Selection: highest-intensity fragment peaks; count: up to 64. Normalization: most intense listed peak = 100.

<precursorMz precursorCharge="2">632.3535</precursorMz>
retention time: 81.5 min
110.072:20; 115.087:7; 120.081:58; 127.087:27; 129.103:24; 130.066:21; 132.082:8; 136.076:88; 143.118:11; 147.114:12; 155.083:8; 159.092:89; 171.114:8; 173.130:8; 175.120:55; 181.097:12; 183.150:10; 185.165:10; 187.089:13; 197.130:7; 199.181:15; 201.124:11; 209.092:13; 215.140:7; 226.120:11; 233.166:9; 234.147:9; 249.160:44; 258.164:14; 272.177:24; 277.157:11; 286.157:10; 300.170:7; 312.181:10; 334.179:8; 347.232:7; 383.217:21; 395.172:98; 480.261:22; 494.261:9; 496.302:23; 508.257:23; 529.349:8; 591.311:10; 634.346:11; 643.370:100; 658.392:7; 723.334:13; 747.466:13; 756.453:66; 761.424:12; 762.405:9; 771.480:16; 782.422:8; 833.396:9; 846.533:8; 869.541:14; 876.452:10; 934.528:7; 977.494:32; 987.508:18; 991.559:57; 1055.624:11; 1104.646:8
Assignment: (pyro)-QPWLIFLAHR - 0.99
Modifications: cyclisation to pyroglutamate on the N-terminus
Chemical formula: C63H90N16O12
Precursor mass error: +0.0 ppm
Matched intensity: 50%
Cleavages seen: 8 of 9
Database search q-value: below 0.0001
Assigned peaks: [(175.12, "y1"), (312.18, "y2"), (383.22, "y3"), (496.30, "y4"), (643.37, "y5"), (756.45, "y6"), (869.54, "y7"), (1055.62, "y8"), (209.09, "b2"), (395.17, "b3"), (508.26, "b4"), (934.53, "b8-H2O"), (181.10, "a2"), (480.26, "a4"), (272.18, "internal WL-CO"), (300.17, "internal WL"), (110.07, "immonium H"), (120.08, "immonium F"), (159.09, "immonium W")]

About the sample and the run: Proteins were digested with trypsin. Which fragmentation method? HCD.